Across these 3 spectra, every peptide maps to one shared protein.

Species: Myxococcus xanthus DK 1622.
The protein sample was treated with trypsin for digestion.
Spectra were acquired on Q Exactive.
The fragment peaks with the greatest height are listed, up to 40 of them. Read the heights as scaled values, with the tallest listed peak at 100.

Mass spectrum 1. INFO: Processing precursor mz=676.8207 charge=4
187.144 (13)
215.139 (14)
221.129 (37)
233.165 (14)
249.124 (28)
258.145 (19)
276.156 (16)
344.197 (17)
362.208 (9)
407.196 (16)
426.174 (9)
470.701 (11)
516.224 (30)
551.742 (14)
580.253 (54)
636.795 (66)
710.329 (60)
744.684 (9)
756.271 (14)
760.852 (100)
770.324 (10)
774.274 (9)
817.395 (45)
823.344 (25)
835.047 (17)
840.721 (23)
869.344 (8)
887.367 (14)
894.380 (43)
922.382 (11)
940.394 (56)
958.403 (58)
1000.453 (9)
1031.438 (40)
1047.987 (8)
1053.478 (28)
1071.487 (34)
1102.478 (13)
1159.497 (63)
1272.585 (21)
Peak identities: y2 +EK 276.156 | y3 +M 407.196 | y6 +C(cam)QQ 823.344 | y7 +A 894.380 | y8 +H 1031.438 | y8++ 516.224 | y9 +A 1102.478 | y9++ 551.742 | y10 +G 1159.497 | y10++ 580.253 | y11 +I 1272.585 | y11++ 636.795 | y12++ +F 710.329 | y13++ +T 760.852 | y14++ +I 817.395 | y18++ 1047.987 | y19+++ +H 744.684 | y22+++ +NSS 840.721 | b7 770.324 | b9 +ST 958.403 | b10 +I 1071.487 | y2-H2O 258.145 | b9-H2O 940.394 | b9-H2O++ 470.701 | b10-H2O 1053.478 | int TI-CO 187.144 | int TI 215.139 | int TF-CO 221.129 | int TF 249.124 | int ITF-H2O 344.197 | int ITF 362.208 | int NSSH 426.174
Candidate: AINSSHC(cam)STIITFIGAHAC(cam)QQMEK
Match confidence: near certain
Lower-ranked matches: none close

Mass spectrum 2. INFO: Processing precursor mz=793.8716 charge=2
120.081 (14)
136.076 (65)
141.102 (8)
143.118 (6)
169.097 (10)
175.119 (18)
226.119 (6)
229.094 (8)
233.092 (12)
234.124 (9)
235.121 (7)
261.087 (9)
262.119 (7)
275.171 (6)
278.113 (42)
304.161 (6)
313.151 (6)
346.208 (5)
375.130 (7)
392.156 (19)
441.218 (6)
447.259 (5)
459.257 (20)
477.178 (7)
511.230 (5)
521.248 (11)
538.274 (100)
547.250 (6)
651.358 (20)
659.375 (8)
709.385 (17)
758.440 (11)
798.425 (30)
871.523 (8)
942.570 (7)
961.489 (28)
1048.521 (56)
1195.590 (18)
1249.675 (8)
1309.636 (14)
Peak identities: y1 +R 175.119 | y2 +E 304.161 | y3 +H 441.218 | y4 +P 538.274 | y5 +I 651.358 | y6 +F 798.425 | y7 +Y 961.489 | y8 +S 1048.521 | y9 +F 1195.590 | y10 +N 1309.636 | b2 +YN 278.113 | b3 +N 392.156 | y4-NH3 521.248 | b2-NH3 261.087 | b3-NH3 375.130 | int NN 229.094 | int NF-CO 234.124 | int PH 235.121 | int NF 262.119 | imm F 120.081 | imm Y 136.076
Candidate: YNNFSYFIPHER
Match confidence: near certain
Lower-ranked matches: none close
Likely co-fragmented peptide: AVPAGSYAIVSLPSQK/2 at m/z 794.44, with y2 275.171 | y4 459.257 | y6 659.375 | y7 758.440 | y8 871.523 | y12 1249.675

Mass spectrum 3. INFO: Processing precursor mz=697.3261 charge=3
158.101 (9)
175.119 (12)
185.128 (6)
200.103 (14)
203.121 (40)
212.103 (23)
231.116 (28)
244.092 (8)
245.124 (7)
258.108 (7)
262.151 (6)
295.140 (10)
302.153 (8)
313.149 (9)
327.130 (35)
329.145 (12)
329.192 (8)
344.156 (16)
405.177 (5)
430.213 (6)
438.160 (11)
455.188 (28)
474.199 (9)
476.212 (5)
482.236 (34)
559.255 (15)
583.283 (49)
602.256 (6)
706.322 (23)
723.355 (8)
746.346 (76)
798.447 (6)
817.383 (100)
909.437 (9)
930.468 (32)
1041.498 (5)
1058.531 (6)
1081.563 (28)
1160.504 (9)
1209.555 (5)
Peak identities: y1 +R 175.119 | y2 +S 262.151 | y4 +GY 482.236 | y5 +T 583.283 | y6 +Y 746.346 | y7 +A 817.383 | y8 +L 930.468 | y9 +Q 1058.531 | b2 +MV 231.116 | b3 +A 302.153 | b4 +Q 430.213 | b5 +E 559.255 | b6 +F 706.322 | b10 1160.504 | y2-NH3 245.124 | y9-NH3 1041.498 | a2 203.121 | int LA 185.128 | int AQ 200.103 | int PN 212.103 | int DQ 244.092 | int QE 258.108 | int PND 327.130 | int AQE 329.145 | int QEF 405.177 | int PNDQ 455.188 | int FPND 474.199 | int AQEF 476.212
Candidate: MVAQEFPNDQLAYTGYSR
Match confidence: near certain
Lower-ranked matches: none close

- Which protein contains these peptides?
  Pectinacetylesterase (MXAN_5485, Q1D145).

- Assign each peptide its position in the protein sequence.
  MVAQEFPNDQLAYTGYSR (277-294), YNNFSYFIPHER (333-344), AINSSHCSTIITFIGAHACQQMEK (345-368).

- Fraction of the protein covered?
  54 of 436 residues (12%).